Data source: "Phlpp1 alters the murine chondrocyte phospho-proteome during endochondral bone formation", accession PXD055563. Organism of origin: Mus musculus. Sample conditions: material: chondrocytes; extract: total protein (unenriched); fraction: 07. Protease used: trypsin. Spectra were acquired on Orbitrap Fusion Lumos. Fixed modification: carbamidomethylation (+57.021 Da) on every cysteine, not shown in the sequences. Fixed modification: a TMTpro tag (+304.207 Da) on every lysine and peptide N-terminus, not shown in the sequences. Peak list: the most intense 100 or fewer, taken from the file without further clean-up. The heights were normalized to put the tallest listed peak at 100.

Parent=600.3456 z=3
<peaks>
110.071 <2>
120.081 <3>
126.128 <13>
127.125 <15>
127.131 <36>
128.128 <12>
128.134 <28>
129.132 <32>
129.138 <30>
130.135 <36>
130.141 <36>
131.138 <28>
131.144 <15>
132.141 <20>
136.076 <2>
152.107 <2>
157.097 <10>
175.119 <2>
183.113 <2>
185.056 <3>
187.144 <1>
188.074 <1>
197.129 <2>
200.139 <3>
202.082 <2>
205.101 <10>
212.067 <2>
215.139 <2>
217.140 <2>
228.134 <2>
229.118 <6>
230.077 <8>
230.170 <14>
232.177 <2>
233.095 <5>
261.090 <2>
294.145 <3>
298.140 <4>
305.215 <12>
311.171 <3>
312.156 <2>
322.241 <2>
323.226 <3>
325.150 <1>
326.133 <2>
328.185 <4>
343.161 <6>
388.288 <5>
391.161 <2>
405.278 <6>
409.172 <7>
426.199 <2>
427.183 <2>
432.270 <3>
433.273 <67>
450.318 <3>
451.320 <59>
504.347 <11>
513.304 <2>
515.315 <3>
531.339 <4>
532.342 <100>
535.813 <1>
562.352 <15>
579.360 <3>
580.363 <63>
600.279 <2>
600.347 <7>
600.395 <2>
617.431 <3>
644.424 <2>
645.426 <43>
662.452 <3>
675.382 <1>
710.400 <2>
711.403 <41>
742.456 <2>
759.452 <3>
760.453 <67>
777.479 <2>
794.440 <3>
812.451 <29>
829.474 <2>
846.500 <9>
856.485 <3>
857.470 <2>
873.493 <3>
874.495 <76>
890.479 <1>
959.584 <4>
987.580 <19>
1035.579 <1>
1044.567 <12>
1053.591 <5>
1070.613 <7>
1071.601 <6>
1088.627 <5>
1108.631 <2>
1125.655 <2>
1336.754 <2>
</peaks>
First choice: QVLDNLTMEK 99%
Modified residues: only the fixed ones | Monoisotopic mass: 1798.0156 Da | Mass error: -0.3 ppm | Share of listed intensity explained: 87% | Bond coverage: 9 of 9 | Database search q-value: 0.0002 | Source protein: Keratin, type I cytoskeletal 9 (KRT9, P35527) | Residues: 262-271 | Neutral mass: 1798.015 Da | Order not shown by the fragments: none
Peak annotations:
  532.342 b2
  874.495 b5
  433.273 b1
  760.453 b4
  580.363 y2
  451.320 y1
  645.426 b3
  711.403 y3
  127.131 reporter ion
  130.141 reporter ion
  130.135 reporter ion
  129.132 reporter ion
  129.138 reporter ion
  812.451 y4
  131.138 reporter ion
  128.134 reporter ion
  132.141 reporter ion
  987.580 b6
  131.144 reporter ion
  127.125 reporter ion
  562.352 y2-H2O
  126.128 reporter ion
  305.215 whole tag
  128.128 reporter ion
  504.347 a2
  205.101 internal TM-CO
  846.500 a5
  230.077 internal DN
  1070.613 b7-H2O
  600.347 prec³⁺
  1071.601 b7-NH3
  229.118 internal LD
  343.161 internal LDN
  405.278 a1
  233.095 internal TM
  1088.627 b7
  328.185 internal VLD
  959.584 a6
  617.431 a3
  515.315 b2-NH3
  856.485 b5-H2O
  200.139 internal NL-CO
  794.440 y4-H2O
  857.470 b5-NH3
  261.090 internal ME
  228.134 internal NL
  215.139 internal LT
  197.129 internal LT-H2O
  202.082 internal DN-CO
  187.144 internal LT-CO